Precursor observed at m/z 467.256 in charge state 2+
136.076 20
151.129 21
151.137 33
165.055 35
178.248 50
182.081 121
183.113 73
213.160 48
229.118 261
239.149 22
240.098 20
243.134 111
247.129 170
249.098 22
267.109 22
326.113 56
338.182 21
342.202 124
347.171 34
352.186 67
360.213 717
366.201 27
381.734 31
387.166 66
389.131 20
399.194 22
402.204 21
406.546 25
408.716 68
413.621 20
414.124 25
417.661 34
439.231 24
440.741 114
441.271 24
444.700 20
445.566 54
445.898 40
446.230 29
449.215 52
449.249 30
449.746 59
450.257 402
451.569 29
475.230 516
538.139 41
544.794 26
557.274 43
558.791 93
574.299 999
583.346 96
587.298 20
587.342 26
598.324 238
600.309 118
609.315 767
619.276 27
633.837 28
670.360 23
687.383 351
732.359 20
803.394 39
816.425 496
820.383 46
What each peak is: 213.160 is int VL | 229.118 is y2-H2O | 243.134 is int LE | 247.129 is y2 | 342.202 is y3-H2O | 347.171 is b3 | 360.213 is y3 | 387.166 is b4-NH3 | 441.271 is y4-H2O | 475.230 is b5 | 557.274 is b6-NH3 | 574.299 is b6 | 587.342 is y6 | 670.360 is b7-NH3 | 687.383 is b7 | 816.425 is b8
First choice: AQFGAVLEV - very high
Calculated monoisotopic mass: 932.4967 Da
Matched intensity: 55%
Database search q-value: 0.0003
From protein: RNA-binding protein 28 (RBM28, Q9NW13)
Species: Homo sapiens
Neutral mass: 932.497 Da
Residues whose order the peaks leave open: A1-F3, G4-A5

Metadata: Sample species: Homo sapiens. Conditions of this sample: material: CD34-enriched hematopoietic progenitor cells from mobilized blood; clinical group: benign (no hematological malignancy); extract: HLA class I peptides (W6/32 immunoaffinity); method: nano-LC-MS/MS, Orbitrap Fusion Lumos, CID, positive. These peptides were analyzed without prior protease digestion. Fragmented using CID.